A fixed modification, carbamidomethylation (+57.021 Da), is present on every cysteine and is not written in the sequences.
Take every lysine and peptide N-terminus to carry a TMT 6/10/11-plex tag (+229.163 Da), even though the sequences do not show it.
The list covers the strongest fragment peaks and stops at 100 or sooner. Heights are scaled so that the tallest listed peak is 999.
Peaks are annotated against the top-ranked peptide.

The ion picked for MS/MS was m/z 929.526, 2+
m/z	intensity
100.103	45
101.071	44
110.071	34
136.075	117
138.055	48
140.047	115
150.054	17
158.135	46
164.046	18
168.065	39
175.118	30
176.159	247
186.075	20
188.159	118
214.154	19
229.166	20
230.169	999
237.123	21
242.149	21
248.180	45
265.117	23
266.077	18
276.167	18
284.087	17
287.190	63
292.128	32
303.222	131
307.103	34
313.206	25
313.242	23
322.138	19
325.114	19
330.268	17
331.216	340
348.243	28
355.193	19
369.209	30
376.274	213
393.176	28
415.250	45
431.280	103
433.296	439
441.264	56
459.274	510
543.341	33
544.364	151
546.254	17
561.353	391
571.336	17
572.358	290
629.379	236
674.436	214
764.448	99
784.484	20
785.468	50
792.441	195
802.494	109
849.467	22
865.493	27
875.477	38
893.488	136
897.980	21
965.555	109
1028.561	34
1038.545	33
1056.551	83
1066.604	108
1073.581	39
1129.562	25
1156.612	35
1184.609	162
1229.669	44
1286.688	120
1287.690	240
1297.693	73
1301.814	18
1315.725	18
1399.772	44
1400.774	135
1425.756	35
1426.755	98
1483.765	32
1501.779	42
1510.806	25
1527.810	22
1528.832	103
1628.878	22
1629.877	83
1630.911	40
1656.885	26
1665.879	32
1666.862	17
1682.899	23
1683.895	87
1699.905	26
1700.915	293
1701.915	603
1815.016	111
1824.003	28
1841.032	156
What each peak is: y1 (376.274) | y2 (433.296) | y3 (561.353) | y4 (674.436) | y5 (802.494) | y6 (965.555) | y7 (1066.604) | y8 (1229.669) | y9 (1286.688) | y10 (1399.772) | b1 (331.216) | b2 (459.274) | b3 (572.358) | b4 (629.379) | b5 (792.441) | b6 (893.488) | b7 (1056.551) | b8 (1184.609) | b9 (1297.693) | b10 (1425.756) | y3-H2O (543.341) | y5-NH3 (785.468) | y11-NH3 (1510.806) | b2-H2O (441.264) | b6-H2O (875.477) | b7-H2O (1038.545) | a1 (303.222) | a2 (431.280) | a3 (544.364) | a5 (764.448) | a6 (865.493) | a7 (1028.561) | a8 (1156.612) | internal QL-CO (214.154) | internal YT-CO (237.123) | internal QL (242.149) | internal YT (265.117) | internal YQ (292.128) | internal GYT (322.138) | internal TYQ (393.176) | immonium Q (101.071) | immonium Y (136.075) | tag ion (230.169)
Possible identities: {"TQLGYTYQIQGK": 0.99}
Calculated monoisotopic mass: 1857.0402 Da | Explained intensity: 62% | Cleavages seen: 11 of 11 | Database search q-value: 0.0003 | Taxon: Nematostella vectensis | Residues the ladder does not order: none

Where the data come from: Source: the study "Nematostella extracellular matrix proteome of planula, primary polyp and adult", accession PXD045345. The sample was sourced from Nematostella vectensis. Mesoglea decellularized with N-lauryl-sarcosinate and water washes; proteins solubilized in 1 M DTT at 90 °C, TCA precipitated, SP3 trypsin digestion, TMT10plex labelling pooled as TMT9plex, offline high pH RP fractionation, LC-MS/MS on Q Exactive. Conditions of this sample: material: decellularized mesoglea (extracellular matrix). The proteins were cleaved with trypsin. The instrument used was Q Exactive.